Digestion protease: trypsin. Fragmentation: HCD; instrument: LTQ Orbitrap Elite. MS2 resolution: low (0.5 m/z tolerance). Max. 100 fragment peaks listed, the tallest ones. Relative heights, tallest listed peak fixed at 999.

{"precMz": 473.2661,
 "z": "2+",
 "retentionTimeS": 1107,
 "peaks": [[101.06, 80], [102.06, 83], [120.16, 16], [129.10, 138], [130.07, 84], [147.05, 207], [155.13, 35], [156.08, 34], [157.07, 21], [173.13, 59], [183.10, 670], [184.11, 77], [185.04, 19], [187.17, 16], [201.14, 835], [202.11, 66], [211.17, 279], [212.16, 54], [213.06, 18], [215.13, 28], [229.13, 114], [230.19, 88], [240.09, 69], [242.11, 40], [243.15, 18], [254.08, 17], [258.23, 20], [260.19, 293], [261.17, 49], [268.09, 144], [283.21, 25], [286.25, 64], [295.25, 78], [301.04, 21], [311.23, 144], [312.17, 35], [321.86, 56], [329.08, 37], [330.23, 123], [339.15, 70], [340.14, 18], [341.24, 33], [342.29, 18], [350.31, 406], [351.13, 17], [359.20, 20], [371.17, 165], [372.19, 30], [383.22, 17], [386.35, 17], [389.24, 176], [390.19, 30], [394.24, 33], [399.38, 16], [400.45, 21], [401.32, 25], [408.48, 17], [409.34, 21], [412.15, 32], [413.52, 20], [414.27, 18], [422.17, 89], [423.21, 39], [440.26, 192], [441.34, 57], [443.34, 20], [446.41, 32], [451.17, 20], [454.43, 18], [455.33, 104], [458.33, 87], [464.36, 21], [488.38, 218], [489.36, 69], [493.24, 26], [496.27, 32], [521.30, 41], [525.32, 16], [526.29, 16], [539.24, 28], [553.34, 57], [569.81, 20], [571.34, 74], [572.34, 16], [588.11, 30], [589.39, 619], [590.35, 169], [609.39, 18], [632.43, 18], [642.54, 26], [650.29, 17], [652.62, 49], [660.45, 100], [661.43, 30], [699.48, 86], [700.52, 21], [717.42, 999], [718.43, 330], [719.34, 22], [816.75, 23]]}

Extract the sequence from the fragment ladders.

The 2+ precursor at m/z 473.2661 corresponds to a neutral mass of 944.518 Da.

Take water plus a proton (19.018) as the start and read the y series from the C-terminus:
y1 147.05: +128.03 = K/Q
y2 260.19: +113.14 = L/I
y3 389.24: +129.05 = E
y4 488.38: +99.14 = V
y5 589.39: +101.01 = T
y6 660.45: +71.06 = A
y7 717.42: +56.97 = G
What remains between the final y ion and the whole peptide (MH+)? 228.10 = a gap that could be D + L/I, or E + V, or M + P, or N + N

b ions read from the N-terminal end; the starting point is a proton (1.007):
b2 229.13: +228.12 = a gap that could be D + L/I, or E + V, or M + P, or N + N
b ion 458.33: +229.20 = a gap that could be D + N, or K/Q + T

These steps get as far as <228.12>GATVEL(K/Q), leaving the gaps open. L stands for leucine or isoleucine, which have the same mass.

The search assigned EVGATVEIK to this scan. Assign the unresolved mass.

228.12 Da is EV, whose residues add up to 228.111.
Its calculated mass is 944.518 Da, and the precursor gives 944.518.

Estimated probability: 99%
Fragment matches: y7 = 717.42, a2 = 201.14, y5 = 589.39, y7-H2O²⁺ = 350.31, y7+i = 718.43, y2 = 260.19, b2-H2O = 211.17, y4 = 488.38, y1 = 147.05, b5-H2O = 440.26, y3 = 389.24, y5+i = 590.35, y3-H2O = 371.17, b3-H2O = 268.09, y1-H2O = 129.10, b2 = 229.13, y6 = 660.45, b5 = 458.33, y7-H2O = 699.48, a1 = 102.06, y5-H2O = 571.34, b4-H2O = 339.15, y4+i = 489.36, b5-H2O+i = 441.34, y3+i = 390.19, y6+i = 661.43, b6-H2O = 539.24, y7-H2O+i = 700.52, a3 = 258.23